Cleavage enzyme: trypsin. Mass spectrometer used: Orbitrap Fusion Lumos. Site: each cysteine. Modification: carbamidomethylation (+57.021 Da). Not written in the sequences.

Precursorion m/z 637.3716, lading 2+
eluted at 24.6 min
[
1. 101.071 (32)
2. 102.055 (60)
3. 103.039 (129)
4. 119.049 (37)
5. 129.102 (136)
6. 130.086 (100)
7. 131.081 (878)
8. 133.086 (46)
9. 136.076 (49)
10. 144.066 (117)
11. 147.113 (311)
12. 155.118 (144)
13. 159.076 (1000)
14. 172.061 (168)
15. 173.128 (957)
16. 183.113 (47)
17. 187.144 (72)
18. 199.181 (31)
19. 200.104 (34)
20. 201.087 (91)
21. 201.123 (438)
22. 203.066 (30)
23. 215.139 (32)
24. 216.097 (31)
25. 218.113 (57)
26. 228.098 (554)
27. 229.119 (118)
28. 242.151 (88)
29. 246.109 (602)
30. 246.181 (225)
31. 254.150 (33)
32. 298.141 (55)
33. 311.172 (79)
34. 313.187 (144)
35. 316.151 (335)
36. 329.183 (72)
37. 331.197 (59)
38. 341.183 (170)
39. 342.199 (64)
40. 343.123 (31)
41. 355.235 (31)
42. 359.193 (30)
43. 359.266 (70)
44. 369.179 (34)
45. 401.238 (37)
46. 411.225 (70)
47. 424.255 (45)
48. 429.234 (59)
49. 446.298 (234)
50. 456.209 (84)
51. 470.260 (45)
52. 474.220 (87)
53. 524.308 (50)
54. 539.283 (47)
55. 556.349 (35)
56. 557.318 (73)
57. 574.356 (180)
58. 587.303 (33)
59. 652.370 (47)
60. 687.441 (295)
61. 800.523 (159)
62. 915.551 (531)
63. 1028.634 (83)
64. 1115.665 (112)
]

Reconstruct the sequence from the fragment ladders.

Taking the precursor at m/z 637.3716 with its charge of 2+, we get a neutral mass of 1272.729 Da.

From a start of water plus a proton (19.018), the y ions read from the C-terminal end:
y1 147.113: +128.095 = K
y2 246.181: +99.068 = V
y3 359.266: +113.085 = L/I
y4 446.298: +87.032 = S
y5 574.356: +128.058 = Q
y6 687.441: +113.085 = L/I
y7 800.523: +113.082 = L/I
y8 915.551: +115.028 = D
y9 1028.634: +113.083 = L/I
y10 1115.665: +87.031 = S
Gap from the last y ion to MH+: 158.07 = perhaps A + S, or G + T (order unknown)

b ions read from the N-terminal end; the starting point is a proton (1.007):
b2 159.076: +158.069 = perhaps A + S, or G + T (order unknown)
b3 246.109: +87.033 = S
b4 359.193: +113.084 = L/I
b5 474.220: +115.027 = D
b6 587.303: +113.083 = L/I

Partial sequence: [158.069]SLDLLQSLVK. L stands for leucine or isoleucine, which have the same mass.

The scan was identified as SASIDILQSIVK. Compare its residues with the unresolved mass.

Gap 158.069 -> SA (158.069)
The whole peptide comes to 1272.729 Da, against 1272.729 measured.

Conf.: 99%
Fragment annotation:
b2: 159.076
internal SI-CO: 173.128
a2: 131.081
b3: 246.109
b3-H2O: 228.098
y8: 915.551
internal SI: 201.123
internal SID: 316.151
y1: 147.113
y6: 687.441
y4: 446.298
y2: 246.181
y5: 574.356
b4-H2O: 341.183
y7: 800.523
y1-H2O: 129.102
internal ID: 229.119
y10: 1115.665
y1-NH3: 130.086
internal LQ: 242.151
b5: 474.220
b5-H2O: 456.209
y9: 1028.634
internal LQS-H2O: 311.172
internal LQS: 329.183
y3: 359.266
internal IDI: 342.199
a4: 331.197
internal SIDI: 429.234
a3: 218.113
internal SID-H2O: 298.141
internal SI-H2O: 183.113
internal DILQ: 470.260
y5-H2O: 556.349
b6: 587.303
immonium Q: 101.071
internal QS: 216.097
internal ILQ: 355.235
b4: 359.193